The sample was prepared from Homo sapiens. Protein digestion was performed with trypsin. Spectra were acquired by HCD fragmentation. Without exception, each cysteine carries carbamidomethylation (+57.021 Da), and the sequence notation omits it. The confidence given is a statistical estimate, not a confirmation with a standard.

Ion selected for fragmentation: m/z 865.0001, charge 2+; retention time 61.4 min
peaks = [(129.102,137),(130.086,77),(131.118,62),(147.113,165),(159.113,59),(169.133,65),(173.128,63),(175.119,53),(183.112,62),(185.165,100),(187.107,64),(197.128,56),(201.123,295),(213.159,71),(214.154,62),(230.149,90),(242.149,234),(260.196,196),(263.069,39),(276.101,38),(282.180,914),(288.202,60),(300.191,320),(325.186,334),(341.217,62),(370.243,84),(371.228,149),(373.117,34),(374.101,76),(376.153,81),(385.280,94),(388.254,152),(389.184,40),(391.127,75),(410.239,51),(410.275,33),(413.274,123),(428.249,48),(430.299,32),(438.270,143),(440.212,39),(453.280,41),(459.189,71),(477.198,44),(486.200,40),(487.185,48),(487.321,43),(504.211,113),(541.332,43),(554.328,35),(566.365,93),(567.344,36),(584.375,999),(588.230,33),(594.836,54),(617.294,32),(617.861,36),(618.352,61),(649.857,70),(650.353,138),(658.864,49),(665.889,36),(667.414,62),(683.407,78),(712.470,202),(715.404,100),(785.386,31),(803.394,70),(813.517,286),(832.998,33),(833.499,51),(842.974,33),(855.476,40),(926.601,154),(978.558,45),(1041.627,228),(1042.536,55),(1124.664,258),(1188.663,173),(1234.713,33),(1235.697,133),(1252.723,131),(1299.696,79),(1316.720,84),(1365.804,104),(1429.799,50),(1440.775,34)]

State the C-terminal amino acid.
Lysine [K].

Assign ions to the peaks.
584.38: y5
282.18: b3-H2O
325.19: PVQ internal
300.19: b3
201.12: b2
813.52: y7
1124.66: y10-CH4SO
242.15: LQ internal
1041.63: y9
712.47: y6
260.20: y2
1188.66: y10
147.11: y1
926.60: y8
388.25: y3
371.23: y3-NH3
438.27: PVQI internal
650.35: y11-NH3^2
129.10: y1-H2O
1252.72: y11-CH4SO
413.27: b4
504.21: LQM[Oxidation]D internal
1365.80: y12-CH4SO
715.40: y12^2
185.17: VL-CO internal
385.28: a4
230.15: TK internal
1316.72: y11
370.24: y3-H2O
376.15: M[Oxidation]DI internal
1299.70: y11-NH3
683.41: y12-CH4SO^2
130.09: y1-NH3
391.13: QM[Oxidation]D internal
213.16: VL internal
649.86: y11-H2O^2
803.39: b7
169.13: PV-CO internal
187.11: SV internal
173.13: a2
341.22: VLQ internal
183.11: b2-H2O
214.15: LQ-CO internal
159.11: SV-CO internal
197.13: PV internal
594.84: y10^2
833.50: p-CH4SO^2 iso1
1429.80: y12
658.86: y11^2
428.25: SVLQ internal
477.20: M[Oxidation]DIT internal
487.32: y4
541.33: b5
453.28: KPVQ internal
389.18: LQM[Oxidation] internal
263.07: M[Oxidation]D internal
276.10: QM[Oxidation] internal
567.34: y5-NH3
833.00: p-CH4SO^2
785.39: b7-H2O

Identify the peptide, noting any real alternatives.
- LSVLQM[Oxidation]DITKPVQIK: 99%

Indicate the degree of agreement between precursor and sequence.
The mass error is +0.1 ppm, as the calculated m/z is 865.0000.

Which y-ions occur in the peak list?
y1, y2, y3, y4, y5, y6, y7, y8, y9, y10, y11 and y12.

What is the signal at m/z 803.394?
It is b7 at m/z 803.394: the first 7 residues (LSVLQMD), charge 1+.